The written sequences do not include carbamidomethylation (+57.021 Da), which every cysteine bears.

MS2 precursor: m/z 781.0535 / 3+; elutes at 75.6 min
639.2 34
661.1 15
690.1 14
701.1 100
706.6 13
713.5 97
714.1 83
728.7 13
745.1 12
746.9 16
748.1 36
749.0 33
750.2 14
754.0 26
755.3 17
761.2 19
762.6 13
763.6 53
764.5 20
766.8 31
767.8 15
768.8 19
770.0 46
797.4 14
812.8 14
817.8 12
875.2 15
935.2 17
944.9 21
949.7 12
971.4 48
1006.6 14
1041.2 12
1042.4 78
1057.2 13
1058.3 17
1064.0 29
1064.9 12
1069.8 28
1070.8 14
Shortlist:
1. LTYTLDDIEGPFEVSQDGTIK | fairly confident
Formula: C104H161N23O38; Calculated monoisotopic mass: 2340.1373 Da; Precursor mass error: +0.6 ppm; Backbone bonds with an ion: 8 of 20; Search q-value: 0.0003; Order not shown by the fragments: L1-T2, Y3-L5, D7-I8, G10-V14, Q16-T19, I20-K21
Ion assignments: 661.1 y6, 748.1 y7, 639.2 y12^2, 817.8 y15^2, 875.2 y16^2, 1064.0 y19^2, 935.2 b8, 797.4 b14^2, 1041.2 b19^2

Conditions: Proteolysis was carried out with trypsin. MS2 fragmentation method: CID. Low-resolution MS/MS; allow 0.5 m/z on fragment masses.